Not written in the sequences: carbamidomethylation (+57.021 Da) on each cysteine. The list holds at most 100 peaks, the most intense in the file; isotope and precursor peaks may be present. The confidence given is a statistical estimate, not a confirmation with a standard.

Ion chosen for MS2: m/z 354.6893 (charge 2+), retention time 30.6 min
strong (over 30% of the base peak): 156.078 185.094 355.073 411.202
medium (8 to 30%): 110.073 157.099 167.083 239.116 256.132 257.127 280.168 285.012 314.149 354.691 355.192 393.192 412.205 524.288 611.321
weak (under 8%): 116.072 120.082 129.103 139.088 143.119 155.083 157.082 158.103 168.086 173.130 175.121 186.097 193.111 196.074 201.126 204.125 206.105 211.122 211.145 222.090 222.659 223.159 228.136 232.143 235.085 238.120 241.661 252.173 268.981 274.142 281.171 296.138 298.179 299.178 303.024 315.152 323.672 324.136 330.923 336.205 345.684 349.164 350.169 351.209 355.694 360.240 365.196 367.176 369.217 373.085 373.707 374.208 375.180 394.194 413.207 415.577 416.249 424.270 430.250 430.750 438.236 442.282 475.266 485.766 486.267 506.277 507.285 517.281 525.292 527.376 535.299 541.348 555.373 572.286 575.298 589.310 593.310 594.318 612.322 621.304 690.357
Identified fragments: 156.078 y1, 257.127 y2, 314.149 y3, 411.202 y4, 206.105 y4^2, 524.288 y5, 611.321 y6, 185.094 b2, 298.179 b3, 239.116 y2-H2O, 296.138 y3-H2O, 393.192 y4-H2O, 506.277 y5-H2O, 593.310 y6-H2O, 167.083 b2-H2O, 280.168 b3-H2O, 157.099 a2, 345.684 prec-H2O^2, 354.691 prec^2, 155.083 int(PG), 173.130 int(SL-CO), 201.126 int(SL), 211.145 int(LP), 238.120 int(PGT-H2O), 256.132 int(PGT), 369.217 int(LPGT), 110.073 imm H, 157.082 y1 iso1, 158.103 a2 iso1, 168.086 b2-H2O iso1, 186.097 b2 iso1, 281.171 b3-H2O iso1, 315.152 y3 iso1, 355.192 prec^2 iso1, 355.694 prec^2 iso2, 394.194 y4-H2O iso1, 412.205 y4 iso1, 413.207 y4 iso2, 525.292 y5 iso1, 594.318 y6-H2O iso1, 612.322 y6 iso1
Proposed peptides:
* PSLPGTH: almost certain
Modified residues: none
Formula: C31H49N9O10
Theoretical neutral mass: 707.3602 Da
Explained intensity: 75%
Neutral mass: 707.364 Da
Residues the ladder does not order: none

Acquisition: The specimen is from Homo sapiens. Fragmentation used: HCD.